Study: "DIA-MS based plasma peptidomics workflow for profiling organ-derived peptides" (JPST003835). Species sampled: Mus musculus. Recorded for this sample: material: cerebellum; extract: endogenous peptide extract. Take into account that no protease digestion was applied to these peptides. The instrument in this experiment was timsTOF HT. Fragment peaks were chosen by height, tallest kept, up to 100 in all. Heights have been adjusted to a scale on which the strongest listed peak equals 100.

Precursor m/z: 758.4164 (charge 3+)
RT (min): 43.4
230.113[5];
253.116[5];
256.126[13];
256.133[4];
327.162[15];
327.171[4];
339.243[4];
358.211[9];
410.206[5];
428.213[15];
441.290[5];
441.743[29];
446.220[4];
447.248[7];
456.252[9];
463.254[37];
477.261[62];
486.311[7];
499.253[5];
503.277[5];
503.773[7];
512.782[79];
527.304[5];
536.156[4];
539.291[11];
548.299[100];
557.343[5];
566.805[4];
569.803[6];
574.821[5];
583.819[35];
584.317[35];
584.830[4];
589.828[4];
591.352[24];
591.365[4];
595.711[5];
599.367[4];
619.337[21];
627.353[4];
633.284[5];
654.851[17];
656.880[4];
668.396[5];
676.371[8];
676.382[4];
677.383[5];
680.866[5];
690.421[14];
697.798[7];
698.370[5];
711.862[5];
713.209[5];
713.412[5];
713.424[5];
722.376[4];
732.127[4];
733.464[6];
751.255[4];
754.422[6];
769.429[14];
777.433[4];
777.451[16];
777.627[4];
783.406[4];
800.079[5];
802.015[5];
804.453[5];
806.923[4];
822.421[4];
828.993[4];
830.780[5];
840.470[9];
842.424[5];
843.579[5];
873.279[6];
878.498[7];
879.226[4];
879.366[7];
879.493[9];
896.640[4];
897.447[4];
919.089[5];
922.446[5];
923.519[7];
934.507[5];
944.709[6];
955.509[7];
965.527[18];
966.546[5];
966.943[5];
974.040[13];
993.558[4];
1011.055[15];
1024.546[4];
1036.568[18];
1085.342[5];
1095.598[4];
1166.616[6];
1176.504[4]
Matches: {"[Acetyl]-AAAATGLRQAAAAAASTSVKPIFS": 0.99}
Mods: acetylation on the N-terminus; Elemental formula: C99H165N29O32; Calculated mass: 2272.2175 Da; Precursor error: +4.3 ppm; Bond coverage: 17 of 23; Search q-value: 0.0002; Protein: NADH dehydrogenase [ubiquinone] 1 alpha subcomplex subunit 6 (Ndufa6, Q9CQZ5); Residues: 2-25; Species: Mus musculus; Neutral mass: 2272.227 Da; Residues the ladder does not order: A1-A3, G6-R8, P21-I22, F23-S24
What each peak is: {"internal-ATG": 230.113, "y2+": 253.116, "b3+": 256.126, "b4+": 327.171, "internal-PIF": 358.211, "b5-H2O+": 410.206, "b5+": 428.213, "b9++": 441.743, "y4+": 463.254, "b10++": 477.261, "internal-KPIF": 486.311, "b11-H2O++": 503.773, "b11++": 512.782, "b12-H2O++": 539.291, "b12++": 548.299, "b13-H2O++": 574.821, "b13++": 583.819, "b13++ iso1": 584.317, "y12++": 589.828, "y5+": 591.352, "b14++": 619.337, "b15++": 654.851, "y6+": 690.421, "b16++": 698.370, "b8+": 754.422, "y7+": 777.451, "b18-H2O++": 783.406, "y8+": 878.498, "y19++": 923.519, "y9+": 965.527, "y20++": 974.040, "b22++": 1011.055, "b11+": 1024.546, "y10+": 1036.568, "b12+": 1095.598, "b13+": 1166.616}